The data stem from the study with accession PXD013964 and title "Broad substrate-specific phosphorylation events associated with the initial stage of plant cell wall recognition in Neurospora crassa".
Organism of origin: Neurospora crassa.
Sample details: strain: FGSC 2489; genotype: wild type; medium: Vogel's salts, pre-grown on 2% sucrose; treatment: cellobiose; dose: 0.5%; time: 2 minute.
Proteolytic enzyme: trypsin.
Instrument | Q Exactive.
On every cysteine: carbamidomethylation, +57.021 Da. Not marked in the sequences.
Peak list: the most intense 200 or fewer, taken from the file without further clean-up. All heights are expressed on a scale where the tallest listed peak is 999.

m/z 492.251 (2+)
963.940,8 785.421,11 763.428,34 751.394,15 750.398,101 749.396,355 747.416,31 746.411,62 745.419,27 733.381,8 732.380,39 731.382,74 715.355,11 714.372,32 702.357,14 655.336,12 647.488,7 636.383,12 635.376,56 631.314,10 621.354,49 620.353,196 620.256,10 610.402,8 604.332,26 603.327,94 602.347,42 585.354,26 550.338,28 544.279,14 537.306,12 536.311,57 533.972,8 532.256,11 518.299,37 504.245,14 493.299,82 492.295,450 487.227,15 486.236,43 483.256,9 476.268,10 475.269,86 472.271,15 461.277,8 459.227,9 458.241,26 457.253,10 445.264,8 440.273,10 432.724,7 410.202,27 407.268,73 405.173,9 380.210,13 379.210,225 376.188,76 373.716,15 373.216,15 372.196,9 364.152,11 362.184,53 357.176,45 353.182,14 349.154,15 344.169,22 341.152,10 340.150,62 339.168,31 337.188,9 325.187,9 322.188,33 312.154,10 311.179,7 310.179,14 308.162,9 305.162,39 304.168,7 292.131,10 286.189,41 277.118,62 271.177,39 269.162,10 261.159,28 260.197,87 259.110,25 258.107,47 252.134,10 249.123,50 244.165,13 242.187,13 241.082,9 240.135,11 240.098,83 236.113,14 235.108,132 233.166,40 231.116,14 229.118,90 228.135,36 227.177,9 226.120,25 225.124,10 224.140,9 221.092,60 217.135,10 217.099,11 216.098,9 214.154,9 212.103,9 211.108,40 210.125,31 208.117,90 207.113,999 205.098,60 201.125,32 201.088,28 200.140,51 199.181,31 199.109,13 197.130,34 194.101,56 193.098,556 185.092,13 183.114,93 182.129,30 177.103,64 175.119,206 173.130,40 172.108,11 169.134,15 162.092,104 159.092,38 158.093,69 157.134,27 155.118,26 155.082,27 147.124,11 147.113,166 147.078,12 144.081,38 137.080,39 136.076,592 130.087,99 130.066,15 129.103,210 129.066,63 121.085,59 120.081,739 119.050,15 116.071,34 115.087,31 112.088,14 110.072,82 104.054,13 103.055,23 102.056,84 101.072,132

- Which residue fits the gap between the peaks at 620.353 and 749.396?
  It works out to 129.043, which fits glutamate (E) (residue mass 129.043).

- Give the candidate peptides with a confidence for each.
  SFEQLGFR - 0.99

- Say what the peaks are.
  101.072	immonium Q
102.056	immonium E
112.088	immonium R-NH3
120.081	immonium F
121.085	immonium F isotope
158.093	y1-NH3
175.119	y1
177.103	GF-CO internal
205.098	GF internal
207.113	a2
208.117	a2 isotope
217.099	b2-H2O
235.108	b2
236.113	b2 isotope
240.098	EQ-H2O internal
249.123	FE-CO internal
258.107	EQ internal
259.110	FE-H2O internal
277.118	FE internal
305.162	y2-NH3
322.188	y2
362.184	y3-NH3
364.152	b3
379.210	y3
380.210	y3 isotope
475.269	y4-NH3
476.268	y4-NH3 isotope
603.327	y5-NH3
604.332	y5-NH3 isotope
620.353	y5
621.354	y5 isotope
731.382	y6-H2O
732.380	y6-H2O isotope
733.381	y6-H2O 2nd isotope
749.396	y6
750.398	y6 isotope